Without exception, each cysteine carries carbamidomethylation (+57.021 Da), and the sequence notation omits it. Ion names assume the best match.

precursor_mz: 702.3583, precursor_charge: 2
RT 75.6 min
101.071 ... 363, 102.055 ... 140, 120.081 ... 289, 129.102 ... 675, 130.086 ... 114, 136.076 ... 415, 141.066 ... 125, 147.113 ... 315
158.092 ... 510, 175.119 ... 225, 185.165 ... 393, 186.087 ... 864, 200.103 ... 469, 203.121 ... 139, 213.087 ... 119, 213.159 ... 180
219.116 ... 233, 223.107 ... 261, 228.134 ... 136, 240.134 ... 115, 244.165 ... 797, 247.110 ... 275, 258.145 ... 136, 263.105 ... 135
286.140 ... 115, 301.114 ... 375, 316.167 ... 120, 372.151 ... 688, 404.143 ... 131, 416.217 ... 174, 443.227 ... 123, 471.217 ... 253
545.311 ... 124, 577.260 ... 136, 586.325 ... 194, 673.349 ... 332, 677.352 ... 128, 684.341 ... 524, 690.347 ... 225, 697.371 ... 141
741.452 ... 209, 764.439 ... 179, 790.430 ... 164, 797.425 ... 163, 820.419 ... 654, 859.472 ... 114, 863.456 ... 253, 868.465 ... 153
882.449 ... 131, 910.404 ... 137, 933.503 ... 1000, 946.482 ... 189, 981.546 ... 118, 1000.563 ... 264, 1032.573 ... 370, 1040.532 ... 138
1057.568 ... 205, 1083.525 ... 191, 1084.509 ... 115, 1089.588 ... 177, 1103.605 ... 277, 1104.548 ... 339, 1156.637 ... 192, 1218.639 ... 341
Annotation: 147.113: y1 | 244.165: y2 | 416.217: y4 | 586.325: y6 | 673.349: y7 | 820.419: y8 | 933.503: y9 | 1032.573: y10 | 1103.605: y11 | 1218.639: y12 | 186.087: b2 | 301.114: b3 | 372.151: b4 | 471.217: b5 | 129.102: y1-H2O | 130.086: y1-NH3 | 158.092: a2 | 443.227: a5 | 185.165: int VL-CO | 213.087: int DP | 213.159: int VL | 228.134: int AVG | 240.134: int SAV-H2O | 258.145: int SAV | 286.140: int DAV | 120.081: imm. F
Interpretation: NADAVLFSAVGDPK
Assignment confidence: secure
Elemental formula: C62H98N16O21
Bond coverage: 10 of 13
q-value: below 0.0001
Observed mass: 1402.702 Da
Residues whose order the peaks leave open: N1-A2, A9-V10, G11-D12

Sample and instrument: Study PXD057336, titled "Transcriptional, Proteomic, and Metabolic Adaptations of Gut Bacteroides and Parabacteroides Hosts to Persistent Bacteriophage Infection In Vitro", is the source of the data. Peptides were generated by digestion with trypsin. Note that the data were acquired on Orbitrap Exploris 480 with HCD fragmentation.